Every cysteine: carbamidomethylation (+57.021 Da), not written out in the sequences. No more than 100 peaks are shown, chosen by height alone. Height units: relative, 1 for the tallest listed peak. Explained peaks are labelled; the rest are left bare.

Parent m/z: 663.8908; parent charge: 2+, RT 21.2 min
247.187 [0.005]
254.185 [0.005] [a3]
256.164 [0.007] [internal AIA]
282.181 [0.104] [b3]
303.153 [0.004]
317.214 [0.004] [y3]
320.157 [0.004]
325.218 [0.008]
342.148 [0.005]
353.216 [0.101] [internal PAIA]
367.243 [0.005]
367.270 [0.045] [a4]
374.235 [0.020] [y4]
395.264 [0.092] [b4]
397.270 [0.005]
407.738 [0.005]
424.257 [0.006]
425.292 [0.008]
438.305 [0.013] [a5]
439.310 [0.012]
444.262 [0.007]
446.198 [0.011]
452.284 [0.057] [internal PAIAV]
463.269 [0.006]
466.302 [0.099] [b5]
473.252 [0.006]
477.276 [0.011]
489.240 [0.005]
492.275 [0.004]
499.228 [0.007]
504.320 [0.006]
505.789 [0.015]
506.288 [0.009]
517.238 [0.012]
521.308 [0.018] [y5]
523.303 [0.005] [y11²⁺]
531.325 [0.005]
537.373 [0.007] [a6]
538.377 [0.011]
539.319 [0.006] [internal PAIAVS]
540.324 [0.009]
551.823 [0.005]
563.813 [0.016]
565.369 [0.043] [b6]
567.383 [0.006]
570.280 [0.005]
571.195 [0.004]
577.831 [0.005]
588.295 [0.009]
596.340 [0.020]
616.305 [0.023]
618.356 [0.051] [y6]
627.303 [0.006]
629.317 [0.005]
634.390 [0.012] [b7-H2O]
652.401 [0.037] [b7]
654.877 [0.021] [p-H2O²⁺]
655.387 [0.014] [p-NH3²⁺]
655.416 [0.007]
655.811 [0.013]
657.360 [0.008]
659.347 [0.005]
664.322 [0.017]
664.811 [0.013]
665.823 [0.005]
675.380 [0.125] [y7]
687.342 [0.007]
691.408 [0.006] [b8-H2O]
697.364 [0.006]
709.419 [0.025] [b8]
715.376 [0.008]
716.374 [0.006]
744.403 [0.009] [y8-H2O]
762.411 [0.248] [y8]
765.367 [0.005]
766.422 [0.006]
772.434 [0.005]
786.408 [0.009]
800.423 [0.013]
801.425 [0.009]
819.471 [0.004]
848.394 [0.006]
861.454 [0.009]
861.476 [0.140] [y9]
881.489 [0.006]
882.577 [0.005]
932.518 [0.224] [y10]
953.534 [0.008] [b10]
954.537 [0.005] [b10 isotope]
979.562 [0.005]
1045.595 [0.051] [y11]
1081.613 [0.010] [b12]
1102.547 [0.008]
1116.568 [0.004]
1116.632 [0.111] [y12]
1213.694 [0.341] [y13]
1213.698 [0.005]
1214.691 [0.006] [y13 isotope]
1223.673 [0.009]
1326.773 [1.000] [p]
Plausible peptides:
  LPAIAVSGPFGAVK | confident, 99%
Modifications: none; Theoretical neutral mass: 1325.7707 Da; Species: Akkermansia muciniphila; Observed mass: 1325.767 Da; Order not fixed by the main ion series: V13-K14

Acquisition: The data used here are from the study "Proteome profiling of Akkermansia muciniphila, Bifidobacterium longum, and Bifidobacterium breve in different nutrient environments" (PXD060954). This one is from Akkermansia muciniphila ATCC BAA-835. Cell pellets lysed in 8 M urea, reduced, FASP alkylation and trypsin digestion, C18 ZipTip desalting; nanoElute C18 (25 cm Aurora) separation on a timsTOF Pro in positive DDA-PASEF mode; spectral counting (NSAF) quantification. Proteolytic enzyme: trypsin. Analysis was carried out on timsTOF Pro.